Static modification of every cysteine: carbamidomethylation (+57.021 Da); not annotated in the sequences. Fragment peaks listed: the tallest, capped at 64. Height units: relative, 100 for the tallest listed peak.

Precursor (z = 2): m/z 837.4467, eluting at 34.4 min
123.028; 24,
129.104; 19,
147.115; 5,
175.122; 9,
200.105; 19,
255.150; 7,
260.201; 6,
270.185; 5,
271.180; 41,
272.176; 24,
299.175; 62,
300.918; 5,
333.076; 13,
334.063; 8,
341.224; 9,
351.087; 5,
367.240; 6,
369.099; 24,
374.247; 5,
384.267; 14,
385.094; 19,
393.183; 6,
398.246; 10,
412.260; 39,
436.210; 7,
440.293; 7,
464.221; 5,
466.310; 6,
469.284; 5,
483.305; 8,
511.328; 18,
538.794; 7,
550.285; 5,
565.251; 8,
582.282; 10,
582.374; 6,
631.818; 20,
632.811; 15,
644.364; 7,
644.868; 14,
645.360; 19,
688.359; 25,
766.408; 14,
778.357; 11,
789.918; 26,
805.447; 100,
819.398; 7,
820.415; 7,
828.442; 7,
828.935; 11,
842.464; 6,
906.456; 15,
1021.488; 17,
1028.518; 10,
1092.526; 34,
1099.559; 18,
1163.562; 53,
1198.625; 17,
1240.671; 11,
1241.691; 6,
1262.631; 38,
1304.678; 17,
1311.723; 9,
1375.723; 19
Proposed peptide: AAGVIVAADKNVEM[Oxidation]NR [0.99]
Modified residues: oxidation on M14 | Molecular formula: C69H120N22O24S | Monoisotopic mass: 1672.8567 Da | Matched intensity: 64% | Bond coverage: 11 of 15 | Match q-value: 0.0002
Peak labels:
175.122: y1+
200.105: b3+
270.185: int. GVI
271.180: a4+
299.175: b4+
341.224: int. AGVI
384.267: a5+
412.260: b5+
511.328: b6+
550.285: y10-CH4SO++
565.251: y4+
582.282: y10++
582.374: b7+
631.818: y11++
688.359: y12++
766.408: y14++
778.357: y6+
805.447: p-CH4SO++
828.442: p-H2O++
828.935: p-NH3++
906.456: y7+
1021.488: y8+
1028.518: y9-CH4SO+
1092.526: y9+
1099.559: y10-CH4SO+
1163.562: y10+
1198.625: y11-CH4SO+
1262.631: y11+
1311.723: y12-CH4SO+
1375.723: y12+

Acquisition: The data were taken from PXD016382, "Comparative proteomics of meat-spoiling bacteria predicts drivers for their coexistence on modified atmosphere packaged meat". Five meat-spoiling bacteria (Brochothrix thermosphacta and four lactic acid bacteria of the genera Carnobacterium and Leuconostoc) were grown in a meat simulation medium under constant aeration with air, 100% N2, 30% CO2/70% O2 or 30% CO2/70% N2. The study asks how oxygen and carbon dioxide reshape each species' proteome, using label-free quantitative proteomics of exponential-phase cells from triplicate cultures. Experimental condition: material: bacterial cells; medium: meat simulation medium; time: exponential growth phase. The protein sample was treated with trypsin for digestion. Note that the data were acquired on Q Exactive HF-X with HCD fragmentation.